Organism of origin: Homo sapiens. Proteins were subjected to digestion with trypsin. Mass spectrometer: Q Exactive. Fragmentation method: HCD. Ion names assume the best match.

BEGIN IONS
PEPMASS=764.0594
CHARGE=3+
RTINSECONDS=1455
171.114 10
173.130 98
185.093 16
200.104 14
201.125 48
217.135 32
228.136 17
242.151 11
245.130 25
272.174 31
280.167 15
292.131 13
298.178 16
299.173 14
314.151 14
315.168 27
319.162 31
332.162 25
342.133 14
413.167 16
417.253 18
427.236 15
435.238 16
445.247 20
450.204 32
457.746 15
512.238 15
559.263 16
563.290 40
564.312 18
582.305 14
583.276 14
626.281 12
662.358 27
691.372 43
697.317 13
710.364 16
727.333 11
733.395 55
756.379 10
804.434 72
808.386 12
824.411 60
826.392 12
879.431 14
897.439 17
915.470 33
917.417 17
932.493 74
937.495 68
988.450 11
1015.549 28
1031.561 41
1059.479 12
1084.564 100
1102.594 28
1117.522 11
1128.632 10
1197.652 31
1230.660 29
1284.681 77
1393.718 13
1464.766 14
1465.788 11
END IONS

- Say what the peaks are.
  319.162 is y3 +GDK, 450.204 is y4 +M, 563.290 is y5 +L, 662.358 is y6 +V, 733.395 is y7 +A, 804.434 is y8 +A, 932.493 is y9 +Q, 1031.561 is y10 +V, 1102.594 is y11 +A, 1230.660 is y13 +GA, 1393.718 is y14 +Y, 1464.766 is y15 +A, 201.125 is b2 +SI, 315.168 is b3 +N, 727.333 is b7, 826.392 is b8 +V, 897.439 is b9 +A, 1117.522 is b11 +YG, 915.470 is y9-NH3, 457.746 is y9-H2O^2, 808.386 is b8-H2O, 879.431 is b9-H2O, 173.130 is a2, 171.114 is int AV, 200.104 is int QA, 228.136 is int IN, 242.151 is int AVA, 292.131 is int AYG, 299.173 is int AVQ, 342.133 is int PDE, 413.167 is int PDEA, 512.238 is int PDEAV, 583.276 is int PDEAVA

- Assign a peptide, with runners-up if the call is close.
  SINPDEAVAYGAAVQAAVLMGDK
Certainty: confident